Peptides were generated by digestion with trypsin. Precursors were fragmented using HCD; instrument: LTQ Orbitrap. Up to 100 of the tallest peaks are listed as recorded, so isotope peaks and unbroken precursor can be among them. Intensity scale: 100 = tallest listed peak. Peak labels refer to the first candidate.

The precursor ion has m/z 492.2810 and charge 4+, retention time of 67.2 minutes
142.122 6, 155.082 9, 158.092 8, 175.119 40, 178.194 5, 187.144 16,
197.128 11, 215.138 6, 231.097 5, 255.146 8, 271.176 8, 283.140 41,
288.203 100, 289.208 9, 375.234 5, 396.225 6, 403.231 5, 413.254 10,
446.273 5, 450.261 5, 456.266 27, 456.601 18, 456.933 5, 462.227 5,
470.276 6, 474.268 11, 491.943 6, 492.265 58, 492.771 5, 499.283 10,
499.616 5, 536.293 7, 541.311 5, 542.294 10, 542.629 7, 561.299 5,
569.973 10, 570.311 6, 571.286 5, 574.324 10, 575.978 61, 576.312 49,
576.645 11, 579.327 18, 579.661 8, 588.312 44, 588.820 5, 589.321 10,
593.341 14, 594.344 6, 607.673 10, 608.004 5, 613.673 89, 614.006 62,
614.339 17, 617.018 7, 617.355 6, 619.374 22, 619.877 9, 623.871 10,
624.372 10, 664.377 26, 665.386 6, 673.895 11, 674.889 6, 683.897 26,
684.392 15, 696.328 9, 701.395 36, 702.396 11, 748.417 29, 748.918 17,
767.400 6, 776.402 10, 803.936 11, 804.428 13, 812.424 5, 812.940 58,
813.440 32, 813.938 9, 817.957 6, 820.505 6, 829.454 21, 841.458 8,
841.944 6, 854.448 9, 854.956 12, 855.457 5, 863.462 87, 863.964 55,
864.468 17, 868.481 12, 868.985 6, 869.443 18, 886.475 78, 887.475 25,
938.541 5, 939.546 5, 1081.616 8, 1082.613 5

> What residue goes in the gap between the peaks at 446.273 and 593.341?
The gap equals 147.068 and corresponds to phenylalanine (F), which has a residue mass of 147.068.

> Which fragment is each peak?
158.09 = y1-NH3, 175.12 = y1, 187.14 = int IT-CO, 197.13 = int IT-H2O, 215.14 = int IT, 231.10 = int TE, 271.18 = y2-NH3, 288.20 = y2, 289.21 = y2+i, 375.23 = y3, 413.25 = y10^3, 446.27 = y4, 456.27 = y11^3, 456.60 = y11^3+i, 456.93 = y11^3+2i, 499.28 = y12^3, 499.62 = y12^3+i, 541.31 = y9^2, 542.29 = y13^3, 542.63 = y13^3+i, 575.98 = y14^3, 576.31 = y14^3+i, 576.65 = y14^3+2i, 593.34 = y5, 594.34 = y5+i, 613.67 = y15^3, 614.01 = y15^3+i, 614.34 = y15^3+2i, 619.37 = y10^2, 619.88 = y10^2+i, 664.38 = y6, 665.39 = y6+i, 674.89 = y11-H2O^2, 683.90 = y11^2, 748.42 = y12^2, 748.92 = y12^2+i, 803.94 = y13-H2O^2, 804.43 = y13-NH3^2, 812.94 = y13^2, 813.44 = y13^2+i, 813.94 = y13^2+2i, 820.51 = y7, 854.96 = y14-NH3^2, 855.46 = y14-NH3^2+i, 863.46 = y14^2, 863.96 = y14^2+i, 864.47 = y14^2+2i, 1081.62 = y9, 1082.61 = y9+i

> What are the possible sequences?
[Dimethyl]-VITEEEK[Dimethyl]NFK[Dimethyl]AFASLR
Match probability: 0.90
Alternative assignments: none close